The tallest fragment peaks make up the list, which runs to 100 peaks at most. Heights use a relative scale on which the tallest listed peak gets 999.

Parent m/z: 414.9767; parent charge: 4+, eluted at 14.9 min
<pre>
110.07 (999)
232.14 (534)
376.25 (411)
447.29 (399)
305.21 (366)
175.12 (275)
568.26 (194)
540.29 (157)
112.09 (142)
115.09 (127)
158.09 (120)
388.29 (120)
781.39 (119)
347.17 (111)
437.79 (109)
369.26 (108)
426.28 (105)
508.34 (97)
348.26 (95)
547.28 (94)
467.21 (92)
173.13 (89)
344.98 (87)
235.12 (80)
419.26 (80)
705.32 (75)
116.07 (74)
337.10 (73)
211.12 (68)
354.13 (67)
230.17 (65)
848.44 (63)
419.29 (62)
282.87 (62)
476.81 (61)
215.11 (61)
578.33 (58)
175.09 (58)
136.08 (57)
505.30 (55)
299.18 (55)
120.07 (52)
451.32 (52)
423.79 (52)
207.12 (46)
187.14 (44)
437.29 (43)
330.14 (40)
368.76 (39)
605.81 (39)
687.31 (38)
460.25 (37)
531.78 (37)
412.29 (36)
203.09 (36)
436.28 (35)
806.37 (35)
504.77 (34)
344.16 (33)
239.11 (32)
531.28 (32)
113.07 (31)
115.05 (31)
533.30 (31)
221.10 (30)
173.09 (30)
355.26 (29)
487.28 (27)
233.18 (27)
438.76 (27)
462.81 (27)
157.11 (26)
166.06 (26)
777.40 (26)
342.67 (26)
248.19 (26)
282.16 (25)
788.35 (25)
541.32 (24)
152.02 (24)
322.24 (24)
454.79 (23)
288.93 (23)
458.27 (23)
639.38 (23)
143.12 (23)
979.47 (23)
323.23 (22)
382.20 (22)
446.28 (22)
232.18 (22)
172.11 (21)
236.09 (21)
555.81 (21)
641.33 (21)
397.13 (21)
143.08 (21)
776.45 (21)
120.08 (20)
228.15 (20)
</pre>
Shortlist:
  [+304.2071]-AAMAARPHSIDGR, very strong
Modifications: a TMTpro tag on the N-terminus; Calculated mass: 1655.8850 Da; Precursor mass error: -4.4 ppm; Cleavages seen: 11 of 12; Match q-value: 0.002; Protein match: Heterogeneous nuclear ribonucleoproteins A2/B1 (HNRNPA2B1, P22626); Neutral mass: 1655.878 Da; Specificity: one end was not made by the enzyme; Residues the ladder does not order: A5-R6
Fragment matches: immonium H = 110.07; y2 = 232.14; b1 = 376.25; b2 = 447.29; whole tag = 305.21; y1 = 175.12; y10++ = 540.29; immonium R-NH3 = 112.09; internal AA-CO = 115.09; y1-NH3 = 158.09; y7 = 781.39; y3 = 347.17; a1 = 348.26; y5 = 547.28; internal PH = 235.12; a2 = 419.29; y2-NH3 = 215.11; b3 = 578.33; internal AM-CO = 175.09; internal AAR = 299.18; internal PH-CO = 207.12; y3-NH3 = 330.14; y11++ = 605.81; y4 = 460.25; y10-NH3++ = 531.78; internal AM = 203.09; y9++ = 504.77; y10-H2O++ = 531.28; b7++ = 487.28; b6++ = 438.76; y1-H2O = 157.11; y6++ = 342.67; y7-H2O++ = 382.20; b8++ = 555.81; y12++ = 641.33; internal AA = 143.08; internal AR = 228.15

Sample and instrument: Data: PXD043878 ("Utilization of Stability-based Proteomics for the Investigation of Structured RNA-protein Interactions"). Sampled organism(s): Homo sapiens. Experimental condition: strain: LNCaP; material: nuclear lysate. The protease here was trypsin. Instrument and fragmentation method: Orbitrap Exploris 480, HCD.